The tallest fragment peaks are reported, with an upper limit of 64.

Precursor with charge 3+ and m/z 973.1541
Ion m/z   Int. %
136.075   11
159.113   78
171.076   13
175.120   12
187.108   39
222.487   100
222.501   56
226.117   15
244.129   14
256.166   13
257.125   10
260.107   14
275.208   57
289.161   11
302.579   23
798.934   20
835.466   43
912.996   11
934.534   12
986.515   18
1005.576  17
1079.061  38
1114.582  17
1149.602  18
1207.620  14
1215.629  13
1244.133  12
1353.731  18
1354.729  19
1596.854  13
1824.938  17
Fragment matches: 275.208: y2 +KK | 835.466: y7 | 934.534: y8 +V | 1005.576: y9 +A | 1353.731: y13 | 1149.602: y22 2+ | 187.108: b2 +SV | 244.129: b3 +G | 226.117: b3-H2O | 159.113: a2 | 257.125: internal-AGQ | 260.107: internal-GMA | 1354.729: y13 13C
Shortlist:
1. SVGSTGMAAGQFLDLEGGPHAVGFIQDKK - 0.90
Calculated monoisotopic mass: 2916.4440 Da
Precursor mass error: -1.2 ppm
Intensity explained: 46%
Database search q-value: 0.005
Observed mass: 2916.440 Da

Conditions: This sample is of Cajanus cajan origin. Recorded for this sample: material: leaf. For digestion, trypsin was used. Instrument of acquisition: Q Exactive HF.